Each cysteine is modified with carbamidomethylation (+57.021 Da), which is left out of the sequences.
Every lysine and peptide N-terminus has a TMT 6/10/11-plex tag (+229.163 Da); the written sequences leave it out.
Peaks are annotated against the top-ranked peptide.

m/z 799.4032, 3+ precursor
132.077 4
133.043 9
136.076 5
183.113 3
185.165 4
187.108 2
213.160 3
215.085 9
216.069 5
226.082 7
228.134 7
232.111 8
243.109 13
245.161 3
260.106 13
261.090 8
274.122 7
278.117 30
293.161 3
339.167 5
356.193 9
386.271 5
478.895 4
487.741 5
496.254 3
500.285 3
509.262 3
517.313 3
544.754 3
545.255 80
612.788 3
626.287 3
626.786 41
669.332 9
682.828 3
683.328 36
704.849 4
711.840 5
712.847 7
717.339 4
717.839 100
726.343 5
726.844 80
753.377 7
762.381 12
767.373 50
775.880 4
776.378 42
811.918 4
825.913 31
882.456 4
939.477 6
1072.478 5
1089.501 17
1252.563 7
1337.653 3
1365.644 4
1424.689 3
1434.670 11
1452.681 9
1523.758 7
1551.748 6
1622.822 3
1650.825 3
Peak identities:
278.117 → y2
1622.822 → y14
386.271 → b1
517.313 → b2
487.741 → b6++
1089.501 → b7
545.255 → b7++
1252.563 → b8
626.786 → b8++
1365.644 → b9
683.328 → b9++
1452.681 → b10
726.844 → b10++
1551.748 → b11
776.378 → b11++
1650.825 → b12
825.913 → b12++
882.456 → b13++
939.477 → b14++
260.106 → y2-H2O
500.285 → b2-NH3
1072.478 → b7-NH3
1434.670 → b10-H2O
717.839 → b10-H2O++
767.373 → b11-H2O++
1337.653 → a9
1424.689 → a10
1523.758 → a11
185.165 → internal-VL-CO
187.108 → internal-SV
213.160 → internal-VL
228.134 → internal-LN
243.109 → internal-NQ
274.122 → internal-LC
356.193 → internal-LNQ
133.043 → imm C(cam)
136.076 → imm Y
Call: RMPCAEDYLSVVLNQLCV
ID confidence: fairly confident
Mods: only the fixed ones | Precursor mass error: -1.0 ppm | Intensity explained: 83% | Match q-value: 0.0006 | Organism: Homo sapiens | Measured neutral mass: 2395.188 Da | Cleavage: one end was not made by the enzyme | Residues whose order the peaks leave open: P3-C4, A5-E6, Q15-L16, C17-V18

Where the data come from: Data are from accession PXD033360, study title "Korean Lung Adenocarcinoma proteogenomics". Derived from Homo sapiens. Conditions of this sample: material: lung tissue; clinical group: never-smoker lung adenocarcinoma without EGFR or ALK alteration; extract: tryptic peptides, high-pH reversed-phase fraction, global proteome; fraction: 16. Proteins were cut into peptides with trypsin. The peptide ions were fragmented by HCD; the mass spectrometer was Q Exactive.